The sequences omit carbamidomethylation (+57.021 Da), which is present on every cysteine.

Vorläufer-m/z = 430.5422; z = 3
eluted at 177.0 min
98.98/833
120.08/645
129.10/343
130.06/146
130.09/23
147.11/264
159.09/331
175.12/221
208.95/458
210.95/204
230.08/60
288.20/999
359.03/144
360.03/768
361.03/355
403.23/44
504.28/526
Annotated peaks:
y1+ +R: 175.12
y2+ +L: 288.20
y3+ +D: 403.23
y4+ +T: 504.28
b2+ +DN: 230.08
W immonium: 159.09
Hits:
  DNAGEWLTDLR: 0.99
Mods: none
Formula: C55H84N16O20
Calculated monoisotopic mass: 1288.6048 Da
Precursor error: -0.0 ppm
Intensity explained: 34%
Bonds covered: 5 of 10
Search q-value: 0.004
Protein: Phenylalanine--tRNA ligase beta subunit (pheT, Q88K22)
Neutral mass: 1288.605 Da
Residues whose order the peaks leave open: D1-N2, A3-L7

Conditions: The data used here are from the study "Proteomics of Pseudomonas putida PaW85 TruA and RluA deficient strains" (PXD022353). The biological material was derived from Pseudomonas putida KT2440. Experimental condition: strain: PaW85 (KT2440 isogenic); material: whole cells; genotype: rluA deletion; medium: M9 glucose + casamino acids; time: mid-log phase. Protease: trypsin. Which instrument? LTQ Orbitrap XL.